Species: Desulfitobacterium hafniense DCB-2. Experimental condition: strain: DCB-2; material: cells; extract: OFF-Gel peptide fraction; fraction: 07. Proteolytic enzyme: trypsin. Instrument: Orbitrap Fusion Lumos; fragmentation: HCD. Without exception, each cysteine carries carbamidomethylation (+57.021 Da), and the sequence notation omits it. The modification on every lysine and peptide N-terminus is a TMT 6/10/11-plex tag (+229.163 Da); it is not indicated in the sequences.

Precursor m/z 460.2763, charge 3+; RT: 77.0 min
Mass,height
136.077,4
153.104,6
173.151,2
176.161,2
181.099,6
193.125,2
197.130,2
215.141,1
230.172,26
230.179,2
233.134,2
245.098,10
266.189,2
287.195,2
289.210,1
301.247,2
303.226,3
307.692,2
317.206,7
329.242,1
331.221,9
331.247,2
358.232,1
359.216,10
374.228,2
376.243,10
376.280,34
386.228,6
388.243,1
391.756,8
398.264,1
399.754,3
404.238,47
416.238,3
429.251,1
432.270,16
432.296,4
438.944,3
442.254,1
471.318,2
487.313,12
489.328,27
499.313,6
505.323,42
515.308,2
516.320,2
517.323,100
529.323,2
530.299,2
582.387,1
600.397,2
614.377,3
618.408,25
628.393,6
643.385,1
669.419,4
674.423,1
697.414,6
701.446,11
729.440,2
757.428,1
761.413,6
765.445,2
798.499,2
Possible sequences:
1) SSLPM(+15.99)IEK, 99%
Molecular formula: C55[13C]8H109N11[15N]2O18S
Mass error: +9.2 ppm
Bond coverage: 7 of 7
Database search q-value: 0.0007
Order taken from the database: none
Fragment ions:
| m/z | ion |
|---|---|
| 376.280 | y1 |
| 505.323 | y2 |
| 618.408 | y3 |
| 765.445 | y4 |
| 317.206 | b1 |
| 404.238 | b2 |
| 517.323 | b3 |
| 614.377 | b4 |
| 761.413 | b5 |
| 487.313 | y2-H2O |
| 600.397 | y3-H2O |
| 701.446 | y4-CH4SO |
| 798.499 | y5-CH4SO |
| 386.228 | b2-H2O |
| 499.313 | b3-H2O |
| 697.414 | b5-CH4SO |
| 289.210 | a1 |
| 376.243 | a2 |
| 489.328 | a3 |
| 438.944 | p-CH4SO+++ |
| 245.098 | internal-PM(+15.99) |
| 230.172 | intact tag |